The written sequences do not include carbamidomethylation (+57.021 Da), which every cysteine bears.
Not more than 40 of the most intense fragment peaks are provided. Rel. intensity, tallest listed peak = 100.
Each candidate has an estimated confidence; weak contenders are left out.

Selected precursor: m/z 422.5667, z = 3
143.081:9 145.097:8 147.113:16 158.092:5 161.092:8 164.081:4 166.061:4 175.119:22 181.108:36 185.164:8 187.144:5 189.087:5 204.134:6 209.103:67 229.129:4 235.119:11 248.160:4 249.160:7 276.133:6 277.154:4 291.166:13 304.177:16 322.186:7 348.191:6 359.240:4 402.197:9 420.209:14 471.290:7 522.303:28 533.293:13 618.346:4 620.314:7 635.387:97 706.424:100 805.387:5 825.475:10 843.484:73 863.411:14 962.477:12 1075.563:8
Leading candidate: GAPHSVALIESGK
Reliability: 90%
Formula: C55H92N16O18
Calculated monoisotopic mass: 1264.6776 Da
Precursor mass error: +0.6 ppm
Intensity explained: 11%
Bond coverage: 6 of 12
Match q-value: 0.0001
Species: Caenorhabditis elegans
Precursor neutral mass: 1264.678 Da
Order not fixed by the main ion series: G1-A7
Fragment annotation:
143.081 9 unknown
145.097 8 unknown
147.113 16 y1
158.092 5 unknown
161.092 8 unknown
164.081 4 unknown
166.061 4 unknown
175.119 22 unknown
181.108 36 unknown
185.164 8 unknown
187.144 5 unknown
189.087 5 unknown
204.134 6 y2
209.103 67 unknown
229.129 4 unknown
235.119 11 unknown
248.160 4 unknown
249.160 7 unknown
276.133 6 unknown
277.154 4 unknown
291.166 13 y3
304.177 16 unknown
322.186 7 unknown
348.191 6 unknown
359.240 4 unknown
402.197 9 y4-H2O
420.209 14 y4
471.290 7 unknown
522.303 28 unknown
533.293 13 y5
618.346 4 unknown
620.314 7 b7
635.387 97 unknown
706.424 100 unknown
805.387 5 unknown
825.475 10 unknown
843.484 73 unknown
863.411 14 unknown
962.477 12 unknown
1075.563 8 unknown

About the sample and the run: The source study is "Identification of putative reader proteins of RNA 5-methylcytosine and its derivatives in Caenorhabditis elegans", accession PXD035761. Biological source: Caenorhabditis elegans. Conditions of this sample: material: whole worm lysate, RNA bait pulldown; time: gravid adult; medium: NGM plates with E. coli HB101. The digest was prepared with trypsin. Mass spectrometer used: Q Exactive. The peak lists were processed by MaxQuant, which moves fragments of known charge to their 1+ m/z.